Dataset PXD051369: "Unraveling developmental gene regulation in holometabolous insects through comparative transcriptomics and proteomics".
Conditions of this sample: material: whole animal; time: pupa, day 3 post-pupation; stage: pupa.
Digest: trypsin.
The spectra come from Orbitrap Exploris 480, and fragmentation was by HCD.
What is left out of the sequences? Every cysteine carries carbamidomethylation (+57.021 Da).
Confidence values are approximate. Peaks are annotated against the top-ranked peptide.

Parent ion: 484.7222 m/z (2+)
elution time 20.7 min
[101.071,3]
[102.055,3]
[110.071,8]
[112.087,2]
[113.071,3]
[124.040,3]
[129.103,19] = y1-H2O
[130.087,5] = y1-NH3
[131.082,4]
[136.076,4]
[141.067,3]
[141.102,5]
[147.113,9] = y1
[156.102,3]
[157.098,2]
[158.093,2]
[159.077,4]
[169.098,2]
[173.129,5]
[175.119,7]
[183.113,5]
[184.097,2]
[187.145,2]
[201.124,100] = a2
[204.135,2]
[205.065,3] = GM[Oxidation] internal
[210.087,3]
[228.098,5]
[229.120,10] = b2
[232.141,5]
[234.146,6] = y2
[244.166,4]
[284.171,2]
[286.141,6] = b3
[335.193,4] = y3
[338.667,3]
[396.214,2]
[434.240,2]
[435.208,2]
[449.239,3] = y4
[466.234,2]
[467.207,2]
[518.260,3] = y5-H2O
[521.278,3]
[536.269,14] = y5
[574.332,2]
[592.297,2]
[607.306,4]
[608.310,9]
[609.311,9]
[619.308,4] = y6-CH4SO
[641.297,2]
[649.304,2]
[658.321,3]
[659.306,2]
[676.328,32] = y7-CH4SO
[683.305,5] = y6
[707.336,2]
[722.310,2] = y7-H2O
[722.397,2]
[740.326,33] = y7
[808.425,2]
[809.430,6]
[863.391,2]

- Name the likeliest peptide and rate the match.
  DLGM[Oxidation]SNTSK
Est. probability: 0.99
Runners-up: none in contention

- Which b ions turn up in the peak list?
  b2 and b3.

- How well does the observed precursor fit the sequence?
  Calculated m/z: 484.7213; error: +1.8 ppm.